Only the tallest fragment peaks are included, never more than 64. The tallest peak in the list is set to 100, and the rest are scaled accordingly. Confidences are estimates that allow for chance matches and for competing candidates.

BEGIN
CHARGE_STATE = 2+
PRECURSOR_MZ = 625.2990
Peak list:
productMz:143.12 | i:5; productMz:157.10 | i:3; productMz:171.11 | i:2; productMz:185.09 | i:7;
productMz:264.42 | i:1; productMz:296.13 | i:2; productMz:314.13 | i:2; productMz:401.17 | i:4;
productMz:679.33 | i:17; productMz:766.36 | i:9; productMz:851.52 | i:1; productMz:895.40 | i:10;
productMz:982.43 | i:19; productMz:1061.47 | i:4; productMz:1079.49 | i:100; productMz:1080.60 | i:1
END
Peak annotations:
1079.49 → y11
982.43 → y10
679.33 → y7
895.40 → y9
766.36 → y8
185.09 → int(PS)
143.12 → a2
1061.47 → y11-18
401.17 → int(PSES)
157.10 → int(PS-28)
296.13 → int(PSE-18)
171.11 → b2
314.13 → int(PSE)
Best hit: AVPSESPSSSSSK
P(correct): 90%
Competing matches: n/a
Modified residues: none | Elemental formula: C50H84N14O23 | Precursor error: +0.1 ppm | Bonds covered: 5 of 12 | From protein: General transcription factor IIE subunit 2 (Gtf2e2, Q9D902) | Location: 26-38 | Measured neutral mass: 1248.583 Da | Order taken from the database: A1-V2, P7-K13

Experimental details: The origin of the sample is Mus musculus. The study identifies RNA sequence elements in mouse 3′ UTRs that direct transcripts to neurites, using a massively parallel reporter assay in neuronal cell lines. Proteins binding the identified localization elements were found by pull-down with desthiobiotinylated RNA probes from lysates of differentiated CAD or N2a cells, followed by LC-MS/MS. Sample details: material: RNA pull-down eluate from differentiated neuronal cell lysate; extract: desthiobiotinylated RNA affinity purification. For digestion, trypsin was used. MS used: Q Exactive HF. Processing: isotope clusters collapsed and converted to charge 1; other peaks left as measured.